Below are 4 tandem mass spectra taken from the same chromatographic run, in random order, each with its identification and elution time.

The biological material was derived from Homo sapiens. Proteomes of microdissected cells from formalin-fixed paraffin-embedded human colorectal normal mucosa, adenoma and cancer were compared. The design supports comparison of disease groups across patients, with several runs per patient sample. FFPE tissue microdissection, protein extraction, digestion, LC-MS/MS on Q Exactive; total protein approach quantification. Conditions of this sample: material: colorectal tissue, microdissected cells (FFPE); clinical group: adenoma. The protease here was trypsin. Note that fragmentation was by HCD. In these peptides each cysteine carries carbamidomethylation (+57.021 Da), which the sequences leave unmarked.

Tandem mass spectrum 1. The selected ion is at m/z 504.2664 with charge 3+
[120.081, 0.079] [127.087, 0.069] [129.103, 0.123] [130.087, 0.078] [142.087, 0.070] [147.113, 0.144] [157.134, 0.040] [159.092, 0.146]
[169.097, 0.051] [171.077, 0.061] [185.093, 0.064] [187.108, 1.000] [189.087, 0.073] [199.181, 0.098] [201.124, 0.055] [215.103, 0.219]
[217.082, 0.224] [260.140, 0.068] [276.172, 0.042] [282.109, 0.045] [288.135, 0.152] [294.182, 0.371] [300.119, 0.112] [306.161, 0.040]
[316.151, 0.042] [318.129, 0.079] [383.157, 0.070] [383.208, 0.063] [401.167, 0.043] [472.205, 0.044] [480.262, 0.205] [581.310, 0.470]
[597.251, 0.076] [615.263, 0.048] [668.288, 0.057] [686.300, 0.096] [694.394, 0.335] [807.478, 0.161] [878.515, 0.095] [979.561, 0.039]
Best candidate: DVTDTTALITWFK
Chance of being right: 0.99
Runners-up: n/a
Assigned peaks: y1 +K at 147.113; y2 +F at 294.182; y3 +W at 480.262; y4 +T at 581.310; y5 +I at 694.394; y6 +L at 807.478; y7 +A at 878.515; y8 +T at 979.561; b2 +DV at 215.103; b3 +T at 316.151; y1-H2O at 129.103; y1-NH3 at 130.087; y2-H2O at 276.172; b6-H2O at 615.263; b7-H2O at 686.300; a2 at 187.108; int. TD-CO at 189.087; int. VT at 201.124; int. TD at 217.082; int. TW-CO at 260.140; int. TW at 288.135; int. TDT-H2O at 300.119; int. TDT at 318.129; immonium F at 120.081; immonium W at 159.092
Recorded at 209.5 min

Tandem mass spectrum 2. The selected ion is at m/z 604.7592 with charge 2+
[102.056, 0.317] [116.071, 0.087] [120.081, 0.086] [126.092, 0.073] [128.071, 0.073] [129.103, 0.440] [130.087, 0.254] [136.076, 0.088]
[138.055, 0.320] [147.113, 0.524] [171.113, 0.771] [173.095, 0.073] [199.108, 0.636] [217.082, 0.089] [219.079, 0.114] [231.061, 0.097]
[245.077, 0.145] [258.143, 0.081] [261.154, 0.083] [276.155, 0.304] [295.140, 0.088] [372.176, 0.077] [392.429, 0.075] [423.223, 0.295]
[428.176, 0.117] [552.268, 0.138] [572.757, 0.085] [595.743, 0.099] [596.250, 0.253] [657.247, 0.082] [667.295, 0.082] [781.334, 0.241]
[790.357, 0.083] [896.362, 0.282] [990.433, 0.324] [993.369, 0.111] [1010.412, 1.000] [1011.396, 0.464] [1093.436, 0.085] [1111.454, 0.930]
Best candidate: PTNDNDEFEK
Chance of being right: 0.99
Runners-up: n/a
Assigned peaks: y1 +K at 147.113; y2 +E at 276.155; y3 +F at 423.223; y4 +E at 552.268; y5 +D at 667.295; y6 +N at 781.334; y7 +D at 896.362; y8 +N at 1010.412; y9 +T at 1111.454; b2 +PT at 199.108; b4 +ND at 428.176; b6 +ND at 657.247; y1-H2O at 129.103; y1-NH3 at 130.087; y2-H2O at 258.143; y8-NH3 at 993.369; y9-H2O at 1093.436; b3-H2O at 295.140; a2 at 171.113; prec-H2O^2+ at 595.743; prec-NH3^2+ at 596.250; int. DE-CO at 217.082; int. DE at 245.077; immonium E at 102.056; immonium F at 120.081
Recorded at 37.4 min

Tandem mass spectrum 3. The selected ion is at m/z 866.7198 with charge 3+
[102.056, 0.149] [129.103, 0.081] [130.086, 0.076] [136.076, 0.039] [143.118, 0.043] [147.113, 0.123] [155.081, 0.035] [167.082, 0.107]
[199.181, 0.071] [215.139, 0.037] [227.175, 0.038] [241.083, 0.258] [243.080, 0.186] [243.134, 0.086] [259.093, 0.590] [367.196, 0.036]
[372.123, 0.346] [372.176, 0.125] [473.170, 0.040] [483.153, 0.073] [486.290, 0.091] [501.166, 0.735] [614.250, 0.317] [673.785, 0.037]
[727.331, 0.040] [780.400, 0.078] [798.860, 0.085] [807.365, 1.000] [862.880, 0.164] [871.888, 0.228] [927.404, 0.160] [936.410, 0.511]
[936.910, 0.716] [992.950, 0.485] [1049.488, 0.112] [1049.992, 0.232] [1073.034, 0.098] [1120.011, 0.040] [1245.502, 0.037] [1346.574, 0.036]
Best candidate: (pyro)-QMEELIEEPGLTCCICREGYK
Chance of being right: 0.99
Runners-up: n/a
Assigned peaks: y1 +K at 147.113; y3 +GY at 367.196; y9 at 1245.502; y10 +T at 1346.574; y10^2+ at 673.785; y13^2+ +PGL at 807.365; y14^2+ +E at 871.888; y15^2+ +E at 936.410; y16^2+ +I at 992.950; y17^2+ +L at 1049.488; b2 +(pyro)-QM at 243.080; b3 +E at 372.123; b4 +E at 501.166; b5 +L at 614.250; b6 +I at 727.331; y1-H2O at 129.103; y1-NH3 at 130.086; y13-NH3^2+ at 798.860; y14-H2O^2+ at 862.880; y15-H2O^2+ at 927.404; b4-H2O at 483.153; a4 at 473.170; int. PG at 155.081; int. LI-CO at 199.181; int. LT at 215.139; int. LI at 227.175; int. EE-H2O at 241.083; int. EL at 243.134; int. EE at 259.093; int. EEL at 372.176; immonium E at 102.056; immonium Y at 136.076; y15^2+ isotope at 936.910; y17^2+ isotope at 1049.992
Recorded at 184.1 min

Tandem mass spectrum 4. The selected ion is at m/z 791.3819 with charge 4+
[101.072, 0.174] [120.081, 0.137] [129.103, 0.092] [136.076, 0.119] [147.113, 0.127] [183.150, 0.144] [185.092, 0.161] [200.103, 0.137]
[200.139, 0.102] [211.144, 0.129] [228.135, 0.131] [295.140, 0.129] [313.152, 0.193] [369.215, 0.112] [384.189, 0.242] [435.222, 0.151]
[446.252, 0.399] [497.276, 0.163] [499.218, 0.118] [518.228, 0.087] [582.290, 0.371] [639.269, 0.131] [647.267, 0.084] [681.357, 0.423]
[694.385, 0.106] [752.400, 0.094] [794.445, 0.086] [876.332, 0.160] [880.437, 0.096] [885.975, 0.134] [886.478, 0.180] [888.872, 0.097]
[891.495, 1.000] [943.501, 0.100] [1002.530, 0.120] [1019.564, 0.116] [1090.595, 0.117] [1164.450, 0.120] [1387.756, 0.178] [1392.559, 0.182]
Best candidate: TPSTMENDSSNLDPSQAPSLAQPLVFSNSK
Chance of being right: 0.99
Runners-up: n/a
Assigned peaks: y1 +K at 147.113; y4 +SNS at 435.222; y5 +F at 582.290; y6 +V at 681.357; y7 +L at 794.445; y8 +P at 891.495; y8^2+ at 446.252; y9 +Q at 1019.564; y10 +A at 1090.595; y13 +PSL at 1387.756; y13^2+ at 694.385; y17^2+ at 885.975; y18^2+ +D at 943.501; b5 at 518.228; b6 +E at 647.267; b8 +ND at 876.332; b11 +SSN at 1164.450; b13 +LD at 1392.559; y1-H2O at 129.103; y9-NH3 at 1002.530; int. PL-CO at 183.150; int. PS at 185.092; int. QA at 200.103; int. NL-CO at 200.139; int. PL at 211.144; int. NL at 228.135; int. PSQ-H2O at 295.140; int. PSQ at 313.152; int. APSL at 369.215; int. PSQA at 384.189; int. PSLAQ at 497.276; immonium Q at 101.072; immonium F at 120.081; y17^2+ isotope at 886.478
Recorded at 170.3 min